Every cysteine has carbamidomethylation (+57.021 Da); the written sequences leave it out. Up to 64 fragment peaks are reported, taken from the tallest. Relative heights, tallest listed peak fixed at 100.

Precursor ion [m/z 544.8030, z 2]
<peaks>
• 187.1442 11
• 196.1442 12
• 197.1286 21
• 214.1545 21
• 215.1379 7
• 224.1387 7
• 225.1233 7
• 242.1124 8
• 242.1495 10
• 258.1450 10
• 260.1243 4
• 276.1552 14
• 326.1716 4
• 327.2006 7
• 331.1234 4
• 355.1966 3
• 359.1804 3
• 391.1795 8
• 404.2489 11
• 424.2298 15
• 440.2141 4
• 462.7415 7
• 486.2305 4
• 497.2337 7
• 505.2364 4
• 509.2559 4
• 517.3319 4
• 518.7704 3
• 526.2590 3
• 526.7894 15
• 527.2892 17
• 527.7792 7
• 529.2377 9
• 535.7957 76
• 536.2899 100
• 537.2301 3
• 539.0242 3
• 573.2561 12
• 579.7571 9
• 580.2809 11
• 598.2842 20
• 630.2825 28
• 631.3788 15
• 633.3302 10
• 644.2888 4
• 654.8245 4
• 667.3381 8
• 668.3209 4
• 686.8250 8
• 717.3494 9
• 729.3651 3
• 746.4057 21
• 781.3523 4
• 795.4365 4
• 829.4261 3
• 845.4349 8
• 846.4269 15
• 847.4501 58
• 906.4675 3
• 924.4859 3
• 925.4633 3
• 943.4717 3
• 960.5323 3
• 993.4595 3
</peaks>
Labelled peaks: precursor-NH3++ = 536.2899 | precursor-H2O++ = 535.7957 | y7 = 847.4501 | y6 = 746.4057 | a2 = 214.1545 | int(LT-H2O) = 197.1286 | y5 = 631.3788 | y7++ = 424.2298 | y2 = 276.1552 | int(LT-CO) = 187.1442 | y3 = 404.2489 | b2 = 242.1495 | y2-H2O = 258.1450 | b6-H2O = 667.3381 | b2-H2O = 224.1387 | int(LT) = 215.1379 | b2-NH3 = 225.1233 | b8-H2O++ = 462.7415 | b7-H2O = 795.4365 | y4 = 517.3319 | b6-NH3 = 668.3209 | b3-NH3 = 326.1716 | b4-H2O = 440.2141 | int(TDN) = 331.1234 | b8-NH3 = 925.4633 | y8 = 960.5323 | b8-H2O = 924.4859
Candidate: QLTDNLKEK (0.99)
Theoretical neutral mass: 1087.5873 Da
Matched intensity: 62%
Observed mass: 1087.591 Da

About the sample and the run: The sample was obtained from Homo sapiens. Sample details: material: exosomes (extracellular vesicles) from AML blasts; clinical group: acute myeloid leukemia; method: LC-MS/MS, Q Exactive. Peptides were generated by digestion with trypsin. Fragmentation mode: HCD.